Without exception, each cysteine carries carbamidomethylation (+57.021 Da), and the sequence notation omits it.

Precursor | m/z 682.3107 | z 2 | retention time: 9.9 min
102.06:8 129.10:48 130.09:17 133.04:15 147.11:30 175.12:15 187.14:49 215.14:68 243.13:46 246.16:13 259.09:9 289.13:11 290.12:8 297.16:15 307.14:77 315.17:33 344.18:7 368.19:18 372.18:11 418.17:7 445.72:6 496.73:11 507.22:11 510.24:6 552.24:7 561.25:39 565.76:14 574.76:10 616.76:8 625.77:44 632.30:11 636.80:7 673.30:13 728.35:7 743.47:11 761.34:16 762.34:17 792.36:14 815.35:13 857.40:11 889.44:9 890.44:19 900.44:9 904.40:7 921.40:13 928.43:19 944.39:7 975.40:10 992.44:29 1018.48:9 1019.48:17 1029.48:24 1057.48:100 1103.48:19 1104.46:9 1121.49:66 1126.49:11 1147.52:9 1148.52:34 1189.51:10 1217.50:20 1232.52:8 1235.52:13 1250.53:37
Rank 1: IEEAEREAECK
Certainty: firm
PTMs: only the fixed ones | Molecular formula: C54H90N16O23S | Monoisotopic mass: 1362.6085 Da | Precursor error: -1.2 ppm | Bonds covered: 10 of 10 | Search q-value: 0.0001 | Protein match: Ubiquitin-associated protein 1 (UBAP1, Q9NZ09) | Location: 72-82 | Species: Homo sapiens | Measured neutral mass: 1362.607 Da
Annotation: [(147.11, "y1"), (307.14, "y2"), (507.22, "y4"), (792.36, "y6"), (921.40, "y7"), (992.44, "y8"), (496.73, "y8^2"), (1121.49, "y9"), (561.25, "y9^2"), (1250.53, "y10"), (625.77, "y10^2"), (243.13, "b2"), (372.18, "b3"), (728.35, "b6"), (857.40, "b7"), (928.43, "b8"), (1057.48, "b9"), (1217.50, "b10"), (129.10, "y1-18"), (130.09, "y1-17"), (289.13, "y2-18"), (290.12, "y2-17"), (418.17, "y3-18"), (1103.48, "y9-18"), (1104.46, "y9-17"), (552.24, "y9-18^2"), (1232.52, "y10-18"), (616.76, "y10-18^2"), (215.14, "a2"), (344.18, "a3"), (900.44, "a8"), (1029.48, "a9"), (1189.51, "a10"), (673.30, "p-18^2"), (259.09, "EE internal"), (102.06, "imm(E)"), (133.04, "imm(C(cam))")]

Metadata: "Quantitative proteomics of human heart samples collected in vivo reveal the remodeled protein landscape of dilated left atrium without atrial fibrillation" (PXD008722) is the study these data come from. This sample is of Homo sapiens origin. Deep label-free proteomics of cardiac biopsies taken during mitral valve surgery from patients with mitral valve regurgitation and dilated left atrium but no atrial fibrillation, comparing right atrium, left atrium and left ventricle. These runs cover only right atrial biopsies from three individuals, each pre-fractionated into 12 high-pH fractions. Recorded for this sample: material: right atrium biopsy; clinical group: mitral valve regurgitation; fraction: 3. Proteins were digested with trypsin. Acquisition: HCD on Q Exactive.